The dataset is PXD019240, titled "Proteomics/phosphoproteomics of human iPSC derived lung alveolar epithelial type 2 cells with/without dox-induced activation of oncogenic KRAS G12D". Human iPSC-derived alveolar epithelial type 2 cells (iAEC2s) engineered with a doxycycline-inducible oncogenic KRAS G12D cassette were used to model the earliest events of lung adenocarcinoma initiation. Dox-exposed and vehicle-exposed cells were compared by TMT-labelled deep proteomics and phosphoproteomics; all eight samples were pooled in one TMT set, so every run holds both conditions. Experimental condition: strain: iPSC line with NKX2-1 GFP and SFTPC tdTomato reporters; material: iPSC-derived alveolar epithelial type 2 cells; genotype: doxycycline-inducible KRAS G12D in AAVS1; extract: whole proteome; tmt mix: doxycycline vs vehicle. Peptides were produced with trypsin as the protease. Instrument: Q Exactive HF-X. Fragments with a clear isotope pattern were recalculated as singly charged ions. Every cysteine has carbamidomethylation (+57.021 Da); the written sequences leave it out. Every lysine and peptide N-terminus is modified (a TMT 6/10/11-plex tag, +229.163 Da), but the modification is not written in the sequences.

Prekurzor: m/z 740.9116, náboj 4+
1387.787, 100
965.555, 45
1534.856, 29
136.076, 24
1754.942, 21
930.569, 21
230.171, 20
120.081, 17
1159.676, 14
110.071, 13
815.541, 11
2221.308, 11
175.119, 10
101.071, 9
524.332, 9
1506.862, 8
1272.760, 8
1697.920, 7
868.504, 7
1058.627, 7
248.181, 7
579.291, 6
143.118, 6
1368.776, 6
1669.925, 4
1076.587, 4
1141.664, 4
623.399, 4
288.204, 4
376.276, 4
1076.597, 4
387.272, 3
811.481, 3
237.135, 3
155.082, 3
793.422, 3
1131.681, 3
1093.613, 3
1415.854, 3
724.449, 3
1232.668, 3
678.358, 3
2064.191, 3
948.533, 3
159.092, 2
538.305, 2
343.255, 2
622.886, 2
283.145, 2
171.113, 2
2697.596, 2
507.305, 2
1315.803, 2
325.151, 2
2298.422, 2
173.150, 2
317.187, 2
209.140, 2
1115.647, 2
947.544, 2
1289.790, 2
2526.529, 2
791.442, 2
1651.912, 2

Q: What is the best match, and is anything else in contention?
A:
  LKDDQTLDFYGIQPGSTVHVLR (confidence 0.99)

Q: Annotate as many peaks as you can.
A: 175.12 (y1) | 288.20 (y2) | 387.27 (y3) | 524.33 (y4) | 623.40 (y5) | 724.45 (y6) | 811.48 (y7) | 868.50 (y8) | 965.56 (y9) | 1093.61 (y10) | 343.26 (b1) | 815.54 (b3) | 930.57 (b4) | 1058.63 (b5) | 1159.68 (b6) | 1272.76 (b7) | 1387.79 (b8) | 1534.86 (b9) | 1697.92 (b10) | 1754.94 (b11) | 507.31 (y4-NH3) | 947.54 (y9-H2O) | 948.53 (y9-NH3) | 1076.59 (y10-NH3) | 538.31 (y10-H2O++) | 1141.66 (b6-H2O) | 1131.68 (a6) | 1506.86 (a9) | 1669.93 (a10) | 143.12 (GI-CO internal) | 155.08 (PG internal) | 171.11 (GI internal) | 209.14 (VH-CO internal) | 237.14 (VH internal) | 579.29 (PGSTVH internal) | 101.07 (immonium Q) | 110.07 (immonium H) | 120.08 (immonium F) | 136.08 (immonium Y) | 230.17 (intact tag)

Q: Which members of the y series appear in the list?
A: y1, y2, y3, y4, y5, y6, y7, y8, y9 and y10.